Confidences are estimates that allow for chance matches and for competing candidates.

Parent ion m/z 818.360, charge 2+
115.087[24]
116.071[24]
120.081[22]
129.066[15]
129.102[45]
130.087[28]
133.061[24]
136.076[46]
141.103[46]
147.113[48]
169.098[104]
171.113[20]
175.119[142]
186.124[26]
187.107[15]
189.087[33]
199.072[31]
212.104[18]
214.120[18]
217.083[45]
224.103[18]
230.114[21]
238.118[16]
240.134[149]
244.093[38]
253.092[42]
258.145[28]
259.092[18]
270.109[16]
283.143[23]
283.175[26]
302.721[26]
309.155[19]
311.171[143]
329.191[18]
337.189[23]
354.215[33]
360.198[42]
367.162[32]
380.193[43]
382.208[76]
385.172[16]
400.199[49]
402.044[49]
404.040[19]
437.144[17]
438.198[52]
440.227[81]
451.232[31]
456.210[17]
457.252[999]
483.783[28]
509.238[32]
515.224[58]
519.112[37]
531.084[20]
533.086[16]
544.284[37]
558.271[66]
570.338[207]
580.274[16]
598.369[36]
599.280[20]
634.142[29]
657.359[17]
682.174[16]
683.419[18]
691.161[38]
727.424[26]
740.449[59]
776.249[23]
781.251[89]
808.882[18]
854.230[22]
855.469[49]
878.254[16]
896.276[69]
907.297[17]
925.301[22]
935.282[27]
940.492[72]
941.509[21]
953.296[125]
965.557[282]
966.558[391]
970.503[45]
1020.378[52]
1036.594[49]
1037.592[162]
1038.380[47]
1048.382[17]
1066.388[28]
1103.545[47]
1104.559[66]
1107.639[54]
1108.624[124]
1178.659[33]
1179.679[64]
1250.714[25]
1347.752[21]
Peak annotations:
* 175.12 = y_1+ +R
* 360.20 = y_3+ +GQ
* 457.25 = y_4+ +P
* 570.34 = y_5+ +I
* 683.42 = y_6+ +I
* 740.45 = y_7+ +G
* 855.47 = y_8+ +D
* 970.50 = y_9+ +D
* 400.20 = b_3+ +VYH
* 515.22 = b_4+ +D
* 781.25 = b_6+ +C[+47.9847]D
* 896.28 = b_7+ +D
* 953.30 = b_8+ +G
* 1066.39 = b_9+ +I
* 440.23 = y_4-NH3+
* 878.25 = b_7-H2O+
* 935.28 = b_8-H2O+
* 1048.38 = b_9-H2O+
* 925.30 = a_8+
* 1038.38 = a_9+
* 283.14 = PGQ internal
* 519.11 = HDC[+47.9847]D internal
* 136.08 = imm. Y
Sequence: VYHDC[+47.9847]DDGIIPGQR, good, 90%
Calculated monoisotopic mass: 1634.6995 Da | Explained intensity: 40% | Backbone bonds with an ion: 10 of 13 | Residues the ladder does not order: V1-H3, G12-Q13

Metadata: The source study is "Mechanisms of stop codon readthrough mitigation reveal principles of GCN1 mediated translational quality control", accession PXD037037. Species listed for the study: Caenorhabditis elegans and Homo sapiens. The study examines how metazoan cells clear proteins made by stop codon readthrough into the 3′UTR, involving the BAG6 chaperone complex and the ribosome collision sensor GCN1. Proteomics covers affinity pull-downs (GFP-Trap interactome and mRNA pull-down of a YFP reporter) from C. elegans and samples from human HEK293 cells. Protein cleavage by trypsin. Precursors were fragmented using HCD; instrument: Q Exactive HF.